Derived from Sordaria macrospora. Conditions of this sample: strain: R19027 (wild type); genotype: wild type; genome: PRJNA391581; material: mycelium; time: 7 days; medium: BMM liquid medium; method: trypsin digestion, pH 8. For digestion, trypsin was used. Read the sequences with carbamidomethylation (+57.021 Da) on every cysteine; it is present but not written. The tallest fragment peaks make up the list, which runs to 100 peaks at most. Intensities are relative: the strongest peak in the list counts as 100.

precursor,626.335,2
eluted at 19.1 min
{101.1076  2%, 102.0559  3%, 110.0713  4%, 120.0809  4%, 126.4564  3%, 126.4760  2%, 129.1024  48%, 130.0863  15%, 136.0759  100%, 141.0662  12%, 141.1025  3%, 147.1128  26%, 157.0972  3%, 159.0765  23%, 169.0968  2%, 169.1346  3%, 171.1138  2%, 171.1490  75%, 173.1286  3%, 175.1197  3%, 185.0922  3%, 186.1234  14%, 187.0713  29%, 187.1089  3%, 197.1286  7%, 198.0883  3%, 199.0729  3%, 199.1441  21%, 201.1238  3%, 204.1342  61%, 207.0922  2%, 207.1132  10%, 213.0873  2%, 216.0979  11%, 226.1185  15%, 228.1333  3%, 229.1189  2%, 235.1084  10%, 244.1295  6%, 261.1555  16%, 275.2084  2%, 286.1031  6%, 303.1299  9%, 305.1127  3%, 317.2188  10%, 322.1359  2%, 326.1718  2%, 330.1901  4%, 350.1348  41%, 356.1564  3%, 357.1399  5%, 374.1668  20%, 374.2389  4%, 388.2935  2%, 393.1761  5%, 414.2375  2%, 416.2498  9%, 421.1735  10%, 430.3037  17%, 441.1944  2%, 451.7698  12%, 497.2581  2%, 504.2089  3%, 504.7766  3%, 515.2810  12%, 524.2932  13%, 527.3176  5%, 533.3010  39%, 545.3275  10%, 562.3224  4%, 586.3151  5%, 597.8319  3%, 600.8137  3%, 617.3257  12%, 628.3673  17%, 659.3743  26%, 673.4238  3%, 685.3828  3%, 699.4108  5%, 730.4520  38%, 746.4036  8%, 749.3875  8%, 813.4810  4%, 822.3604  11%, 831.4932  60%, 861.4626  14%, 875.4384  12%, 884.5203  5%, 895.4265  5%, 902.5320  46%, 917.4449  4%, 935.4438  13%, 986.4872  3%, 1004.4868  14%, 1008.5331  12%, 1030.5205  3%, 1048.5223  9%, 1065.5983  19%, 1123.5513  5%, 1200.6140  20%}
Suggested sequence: GEYATGKDLIGK
Confidence: 0.99
Modified residues: none; Molecular formula: C55H90N14O19; Theoretical neutral mass: 1250.6507 Da; Explained intensity: 62%; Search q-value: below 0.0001; Organism: Sordaria macrospora; Residues whose order the peaks leave open: G1-E2
Fragment ions: Imm-K (101.1076), Imm-E (102.0559), y1-H2O (129.1024), y1-NH3 (130.0863), Imm-Y (136.0759), y1 (147.1128), a2 (159.0765), int(IG) (171.1138), y2-H2O (186.1234), b2 (187.0713), y2-NH3 (187.1089), int(DL-CO) (201.1238), y2 (204.1342), int(YA-CO) (207.1132), int(DL) (229.1189), int(YA) (235.1084), y3 (317.2188), a3 (322.1359), b3 (350.1348), a4 (393.1761), int(GKDL) (414.2375), y8^2 (416.2498), b4 (421.1735), y4 (430.3037), y9^2 (451.7698), b5-H2O (504.2089), y10-H2O^2 (524.2932), y5-H2O (527.3176), y10^2 (533.3010), y5 (545.3275), precursor-H2O^2 (617.3257), y6 (673.4238), y7 (730.4520), y8-H2O (813.4810), b8 (822.3604), y8 (831.4932), y9-H2O (884.5203), y9 (902.5320), b9-H2O (917.4449), b9 (935.4438), b10-H2O (1030.5205), b10 (1048.5223), y10 (1065.5983)
Probable co-eluting peptide: GSVFTQEDLKK [z=2] - b3 (244.1295), y2 (275.2084), y3 (388.2935), y7 (861.4626), y8 (1008.5331)